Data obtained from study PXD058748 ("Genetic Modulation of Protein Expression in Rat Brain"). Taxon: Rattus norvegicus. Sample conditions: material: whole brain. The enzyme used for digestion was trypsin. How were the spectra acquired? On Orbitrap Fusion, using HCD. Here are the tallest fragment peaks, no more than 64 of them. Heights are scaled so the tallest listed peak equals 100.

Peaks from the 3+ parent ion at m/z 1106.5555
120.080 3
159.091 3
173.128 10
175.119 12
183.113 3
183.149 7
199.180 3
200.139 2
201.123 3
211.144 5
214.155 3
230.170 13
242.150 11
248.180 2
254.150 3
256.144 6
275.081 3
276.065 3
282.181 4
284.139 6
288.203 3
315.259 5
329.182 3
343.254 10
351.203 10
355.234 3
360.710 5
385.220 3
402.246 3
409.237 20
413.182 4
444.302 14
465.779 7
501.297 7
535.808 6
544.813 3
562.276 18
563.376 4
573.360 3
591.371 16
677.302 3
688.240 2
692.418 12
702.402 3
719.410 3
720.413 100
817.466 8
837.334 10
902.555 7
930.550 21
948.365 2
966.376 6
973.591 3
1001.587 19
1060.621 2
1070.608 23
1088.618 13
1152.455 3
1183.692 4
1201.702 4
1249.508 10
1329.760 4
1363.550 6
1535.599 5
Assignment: (tmt)-LTFEPLASLQLLQVGDNPWEC(cam)DC(cam)NLR
Estimated confidence: 0.99
Alternative assignments: none
PTMs: a TMT 6/10/11-plex tag on the N-terminus, carbamidomethylation on C21 and carbamidomethylation on C23; Monoisotopic mass: 3316.6423 Da; Error: +0.7 ppm; Intensity explained: 86%; Backbone bonds with an ion: 21 of 25; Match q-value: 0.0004; Species: Rattus norvegicus; Precursor neutral mass: 3316.645 Da; Order taken from the database: L11-V14, G15-D16
What each peak is:
ion	m/z
immonium F	120.080
immonium W	159.091
int. SL-CO	173.128
y1	175.119
int. SL-H2O	183.113
int. PL-CO	183.149
int. SL	201.123
int. PL	211.144
int. LQ-CO	214.155
cleaved tag	230.170
int. LQ	242.150
int. PW-CO	256.144
int. C(cam)N	275.081
int. C(cam)D	276.065
int. PLA	282.181
int. PW	284.139
y2	288.203
a1	315.259
int. SLQ	329.182
b1	343.254
int. LQL	355.234
y3-NH3	385.220
y3	402.246
int. PWE	413.182
b2	444.302
y4	562.276
a3	563.376
b3-H2O	573.360
b3	591.371
y5	677.302
int. PWEC(cam)D	688.240
a4	692.418
b4-H2O	702.402
b4	720.413
b5	817.466
y6	837.334
a6	902.555
b6	930.550
y7-H2O	948.365
y7	966.376
a7	973.591
b7	1001.587
a8	1060.621
b8-H2O	1070.608
b8	1088.618
y8	1152.455
b9-H2O	1183.692
b9	1201.702
y9	1249.508
b10	1329.760
y10	1363.550
y12	1535.599